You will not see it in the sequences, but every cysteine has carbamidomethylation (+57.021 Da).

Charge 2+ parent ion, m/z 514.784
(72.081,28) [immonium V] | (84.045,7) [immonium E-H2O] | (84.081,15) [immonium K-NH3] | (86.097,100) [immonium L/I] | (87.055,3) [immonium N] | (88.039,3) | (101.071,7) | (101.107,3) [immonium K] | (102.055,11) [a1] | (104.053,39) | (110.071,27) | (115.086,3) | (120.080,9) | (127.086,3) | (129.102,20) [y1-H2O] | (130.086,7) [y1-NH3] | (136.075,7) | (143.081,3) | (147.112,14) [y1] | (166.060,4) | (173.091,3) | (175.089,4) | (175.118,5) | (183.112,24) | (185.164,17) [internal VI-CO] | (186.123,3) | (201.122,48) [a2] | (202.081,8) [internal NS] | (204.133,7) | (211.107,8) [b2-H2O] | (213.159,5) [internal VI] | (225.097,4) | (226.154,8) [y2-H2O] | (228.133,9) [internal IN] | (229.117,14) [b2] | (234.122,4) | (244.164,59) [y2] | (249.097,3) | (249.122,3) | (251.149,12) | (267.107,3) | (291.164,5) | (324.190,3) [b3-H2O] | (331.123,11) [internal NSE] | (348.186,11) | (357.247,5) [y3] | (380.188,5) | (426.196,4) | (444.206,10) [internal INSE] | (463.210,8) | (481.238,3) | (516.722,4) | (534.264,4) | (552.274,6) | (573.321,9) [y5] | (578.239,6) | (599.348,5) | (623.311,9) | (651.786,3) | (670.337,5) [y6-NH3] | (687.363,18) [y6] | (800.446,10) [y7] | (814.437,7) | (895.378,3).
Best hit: EVINSEIPK
How sure: confident
Close rivals: none found
Modifications: none
Calculated monoisotopic mass: 1027.5550 Da
Matched intensity: 63%
Bond coverage: 6 of 8
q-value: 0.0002
Precursor neutral mass: 1027.553 Da

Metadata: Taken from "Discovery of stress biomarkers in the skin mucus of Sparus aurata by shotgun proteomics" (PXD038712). Taxonomy: Sparus aurata. Experimental condition: material: skin mucus; treatment: hypoxia. Digestion of the proteins employed trypsin. Instrument for these spectra: Q Exactive.